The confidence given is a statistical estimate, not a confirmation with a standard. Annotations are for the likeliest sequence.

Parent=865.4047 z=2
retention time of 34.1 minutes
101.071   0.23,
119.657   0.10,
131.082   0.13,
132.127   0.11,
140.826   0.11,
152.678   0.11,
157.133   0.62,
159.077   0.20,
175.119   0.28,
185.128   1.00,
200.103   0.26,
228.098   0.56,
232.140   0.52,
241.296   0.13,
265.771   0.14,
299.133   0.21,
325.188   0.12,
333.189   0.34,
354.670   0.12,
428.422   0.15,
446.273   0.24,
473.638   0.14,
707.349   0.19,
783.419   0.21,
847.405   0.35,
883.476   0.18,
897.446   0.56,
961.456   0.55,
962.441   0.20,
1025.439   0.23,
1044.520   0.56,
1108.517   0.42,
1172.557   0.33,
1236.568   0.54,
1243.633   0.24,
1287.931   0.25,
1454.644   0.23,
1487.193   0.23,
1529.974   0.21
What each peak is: {"y1": 175.12, "y2": 232.14, "y3": 333.19, "y4": 446.27, "y6": 707.35, "b2": 185.13, "y8-CH4SO": 847.41, "y9-CH4SO": 961.46, "y10-CH4SO": 1108.52, "a2": 157.13, "imm. Q": 101.07}
Likeliest peptide: IASSAQFNGM[Oxidation]NM[Oxidation]LTGR, probability 90%
Modified residues: oxidation on M10 and oxidation on M12; Chemical formula: C70H116N22O25S2; Monoisotopic mass: 1728.7923 Da; Bonds covered: 6 of 15; Precursor neutral mass: 1728.795 Da

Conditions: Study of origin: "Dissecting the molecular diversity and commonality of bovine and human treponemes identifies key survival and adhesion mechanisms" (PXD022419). Proteins were cut into peptides with trypsin. MS used: Q Exactive.